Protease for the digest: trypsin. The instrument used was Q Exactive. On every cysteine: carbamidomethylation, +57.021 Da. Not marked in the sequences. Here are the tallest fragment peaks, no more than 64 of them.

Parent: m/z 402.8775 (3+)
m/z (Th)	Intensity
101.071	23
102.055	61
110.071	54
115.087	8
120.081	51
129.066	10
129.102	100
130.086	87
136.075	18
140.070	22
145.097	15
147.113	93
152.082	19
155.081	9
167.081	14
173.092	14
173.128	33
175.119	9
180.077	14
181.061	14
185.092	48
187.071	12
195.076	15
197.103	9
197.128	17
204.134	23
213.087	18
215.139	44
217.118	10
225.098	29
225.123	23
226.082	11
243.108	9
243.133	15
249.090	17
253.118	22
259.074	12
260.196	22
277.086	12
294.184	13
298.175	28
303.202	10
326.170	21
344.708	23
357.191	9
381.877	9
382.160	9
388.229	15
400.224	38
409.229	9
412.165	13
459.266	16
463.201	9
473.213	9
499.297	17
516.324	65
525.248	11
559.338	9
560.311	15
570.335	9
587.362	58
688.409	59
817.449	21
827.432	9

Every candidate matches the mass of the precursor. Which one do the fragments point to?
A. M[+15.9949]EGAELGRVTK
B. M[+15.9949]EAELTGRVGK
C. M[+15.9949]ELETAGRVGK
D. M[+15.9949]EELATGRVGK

Option C: M[+15.9949]ELETAGRVGK. The matched b and y ions number 2 for A, 5 for B, 11 for C and 7 for D.

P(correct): 0.99
Identified fragments: 102.055 imm E; 129.102 y1-H2O; 130.086 y1-NH3; 147.113 y1; 204.134 y2; 213.087 b2-CH4SO; 249.090 a2; 259.074 b2-H2O; 277.086 b2; 294.184 y6^2; 303.202 y3; 326.170 b3-CH4SO; 344.708 y7^2; 400.224 y8-H2O^2; 409.229 y8^2; 499.297 y5-NH3; 516.324 y5; 570.335 y6-NH3; 587.362 y6; 688.409 y7; 817.449 y8